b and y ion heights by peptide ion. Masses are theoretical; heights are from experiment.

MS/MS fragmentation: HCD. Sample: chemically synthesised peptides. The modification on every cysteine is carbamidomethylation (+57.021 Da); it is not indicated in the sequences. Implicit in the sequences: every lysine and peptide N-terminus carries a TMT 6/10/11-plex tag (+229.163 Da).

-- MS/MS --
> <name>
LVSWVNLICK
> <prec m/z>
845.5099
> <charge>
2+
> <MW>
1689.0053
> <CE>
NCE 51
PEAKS
#1 343.25;100 (b1)
#2 376.28;12 (y1)
#3 442.32;49 (b2)
#4 529.35;52 (b3)
#5 536.31;14 (y2)
#6 649.39;4 (y3)
#7 715.43;13 (b4)
#8 762.47;1 (y4)
#9 814.50;6 (b5)
#10 928.55;5 (b6)

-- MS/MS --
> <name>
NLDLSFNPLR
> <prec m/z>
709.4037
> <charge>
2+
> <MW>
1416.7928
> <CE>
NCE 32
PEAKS
#1 175.12;57 (y1)
#2 344.21;37 (b1)
#3 385.26;19 (y3)
#4 457.30;18 (b2)
#5 499.30;7 (y4)
#6 572.32;100 (b3)
#7 646.37;6 (y5)
#8 685.41;24 (b4)
#9 733.40;15 (y6)
#10 772.44;31 (b5)
#11 846.48;100 (y7)
#12 919.51;21 (b6)
#13 961.51;26 (y8)
#14 1033.55;71 (b7)
#15 1074.59;23 (y9)
#16 1130.60;7 (b8)
#17 1243.69;19 (b9)

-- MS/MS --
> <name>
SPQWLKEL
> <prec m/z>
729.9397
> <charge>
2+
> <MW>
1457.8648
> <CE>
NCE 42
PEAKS
#1 317.20;100 (b1)
#2 414.26;2 (b2)
#3 542.31;51 (b3)
#4 571.84;1 (y7++)
#5 599.87;9 (b6++)
#6 618.40;54 (y3)
#7 664.39;6 (b7++)
#8 728.39;36 (b4)
#9 731.49;36 (y4)
#10 841.48;18 (b5)
#11 917.57;24 (y5)
#12 1045.62;6 (y6)
#13 1142.68;28 (y7)

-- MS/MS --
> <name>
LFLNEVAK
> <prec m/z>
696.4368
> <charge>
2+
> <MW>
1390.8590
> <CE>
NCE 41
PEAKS
#1 343.25;100 (b1)
#2 376.28;52 (y1)
#3 447.31;59 (y2)
#4 490.32;83 (b2)
#5 546.38;32 (y3)
#6 603.41;30 (b3)
#7 675.42;17 (y4)
#8 717.45;32 (b4)
#9 789.47;29 (y5)
#10 846.49;54 (b5)
#11 902.55;20 (y6)
#12 945.56;21 (b6)
#13 1016.60;10 (b7)
#14 1049.62;21 (y7)

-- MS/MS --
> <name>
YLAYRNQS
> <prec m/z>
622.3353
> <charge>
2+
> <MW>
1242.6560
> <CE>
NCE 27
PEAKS
#1 348.15;12 (y3)
#2 393.23;54 (b1)
#3 448.76;47 (b5++)
#4 505.78;35 (b6++)
#5 506.32;32 (b2)
#6 569.81;100 (b7++)
#7 577.35;44 (b3)
#8 667.32;19 (y5)
#9 738.35;29 (y6)
#10 740.42;32 (b4)
#11 851.44;46 (y7)

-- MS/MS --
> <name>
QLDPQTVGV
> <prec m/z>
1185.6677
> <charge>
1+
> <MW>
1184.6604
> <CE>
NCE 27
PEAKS
#1 358.23;6 (b1)
#2 471.31;9 (b2)
#3 586.34;100 (b3)
#4 600.34;8 (y6)
#5 683.39;1 (b4)
#6 811.45;10 (b5)
#7 912.50;13 (b6)
#8 1011.57;30 (b7)
#9 1068.59;5 (b8)

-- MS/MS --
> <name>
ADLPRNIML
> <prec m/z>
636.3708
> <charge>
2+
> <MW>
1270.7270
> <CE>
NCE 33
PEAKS
#1 132.10;2 (y1)
#2 263.14;13 (y2)
#3 301.21;11 (b1)
#4 391.74;19 (b5++)
#5 416.23;100 (b2)
#6 448.76;17 (b6++)
#7 505.30;13 (b7++)
#8 529.32;33 (b3)
#9 570.82;30 (b8++)
#10 646.37;3 (y5)
#11 743.42;19 (y6)
#12 782.47;2 (b5)
#13 856.51;54 (y7)
#14 971.53;8 (y8)

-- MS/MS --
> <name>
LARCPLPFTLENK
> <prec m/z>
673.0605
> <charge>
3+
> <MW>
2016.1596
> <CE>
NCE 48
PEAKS
#1 285.70;76 (b3++)
#2 343.25;73 (b1)
#3 365.72;24 (b4++)
#4 376.28;100 (y1)
#5 414.24;20 (b5++)
#6 414.29;43 (b2)
#7 470.78;25 (b6++)
#8 490.32;62 (y2)
#9 519.31;20 (b7++)
#10 570.39;36 (b3)
#11 592.84;11 (b8++)
#12 619.36;40 (y3)
#13 643.37;19 (b9++)
#14 732.45;21 (y4)
#15 827.48;6 (b5)
#16 833.49;11 (y5)
#17 940.56;9 (b6)
#18 1077.61;6 (y7)

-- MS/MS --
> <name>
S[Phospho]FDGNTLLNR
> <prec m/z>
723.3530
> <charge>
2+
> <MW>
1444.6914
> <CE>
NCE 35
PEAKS
#1 175.12;69 (y1)
#2 289.16;16 (y2)
#3 397.17;33 (b1)
#4 402.25;14 (y3)
#5 515.33;17 (y4)
#6 616.38;11 (y5)
#7 659.26;21 (b3)
#8 730.42;9 (y6)
#9 787.44;100 (y7)
#10 830.33;8 (b5)
#11 902.47;20 (y8)
#12 1049.54;21 (y9)

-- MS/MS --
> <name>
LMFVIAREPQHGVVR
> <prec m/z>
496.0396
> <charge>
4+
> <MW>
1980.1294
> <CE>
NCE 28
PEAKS
#1 175.12;9 (y1)
#2 274.19;5 (y2)
#3 284.17;41 (y5++)
#4 343.25;9 (b1)
#5 373.26;9 (y3)
#6 396.73;18 (y7++)
#7 421.24;27 (y11+++)
#8 430.28;73 (y4)
#9 454.27;9 (y12+++)
#10 474.29;32 (b2)
#11 503.29;9 (y13+++)
#12 517.96;18 (b11+++)
#13 536.97;14 (b12+++)
#14 539.30;9 (y9++)
#15 567.34;27 (y5)
#16 574.82;64 (y10++)
#17 595.35;27 (b8++)
#18 621.36;59 (b3)
#19 631.36;100 (y11++)
#20 643.88;5 (b9++)
#21 680.89;18 (y12++)
#22 695.39;5 (y6)
#23 707.91;77 (b10++)
#24 720.43;27 (b4)

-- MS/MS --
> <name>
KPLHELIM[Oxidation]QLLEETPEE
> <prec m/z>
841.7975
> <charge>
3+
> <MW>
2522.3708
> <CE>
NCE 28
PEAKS
#1 277.10;4 (y2)
#2 374.16;100 (y3)
#3 475.20;12 (y4)
#4 718.94;7 (b8++)
#5 782.97;15 (b9++)
#6 839.51;36 (b10++)
#7 896.05;30 (b11++)
#8 960.57;25 (b12++)
#9 1025.09;39 (b13++)
#10 1075.62;50 (b14++)

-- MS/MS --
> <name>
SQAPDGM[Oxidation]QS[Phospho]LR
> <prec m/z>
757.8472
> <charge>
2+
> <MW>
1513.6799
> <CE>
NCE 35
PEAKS
#1 175.12;40 (y1)
#2 288.20;46 (y2)
#3 317.20;24 (b1)
#4 445.26;43 (b2)
#5 516.30;65 (b3)
#6 728.38;100 (b5)
#7 785.40;12 (b6)
#8 787.32;7 (y6)
#9 932.43;7 (b7)
#10 999.40;2 (y8)